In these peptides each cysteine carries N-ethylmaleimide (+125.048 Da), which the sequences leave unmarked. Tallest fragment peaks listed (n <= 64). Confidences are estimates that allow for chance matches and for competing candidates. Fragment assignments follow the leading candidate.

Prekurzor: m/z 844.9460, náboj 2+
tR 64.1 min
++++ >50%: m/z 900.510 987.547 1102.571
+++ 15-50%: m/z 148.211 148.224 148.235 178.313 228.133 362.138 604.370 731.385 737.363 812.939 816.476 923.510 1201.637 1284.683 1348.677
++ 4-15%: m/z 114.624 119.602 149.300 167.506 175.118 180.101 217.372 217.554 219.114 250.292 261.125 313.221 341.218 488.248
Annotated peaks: 604.370: y6, 900.510: y9 +PAQ, 987.547: y10 +S, 1102.571: y11 +D, 1201.637: y12 +V, 1348.677: y13 +M[+15.9949], 731.385: y14 2+ +I, 228.133: b3 +AGV, 341.218: b4 +I, 488.248: b5 +M[+15.9949], 1284.683: y13-CH4SO, 313.221: a4, 261.125: int IM[+15.9949], 362.138: int M[+15.9949]VD
Sequences that fit: {"AGVIM[+15.9949]VDSPAQLGSSLK": "strong"}
Modified residues: oxidation on M5
Theoretical neutral mass: 1687.8815 Da
Precursor mass error: -2.4 ppm
Explained intensity: 59%
Backbone bonds with an ion: 7 of 16
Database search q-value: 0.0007
Residues the ladder does not order: A1-V3, P9-Q11, L12-K17

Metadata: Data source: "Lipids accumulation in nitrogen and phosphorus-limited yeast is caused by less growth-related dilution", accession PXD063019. Species listed for the study: Yarrowia lipolytica and Rhodotorula toruloides. Conditions of this sample: strain: IFO0880; material: cells; method: label-free data-dependent acquisition, Orbitrap Fusion Lumos. Proteins were subjected to digestion with trypsin. Note that fragmentation was by HCD.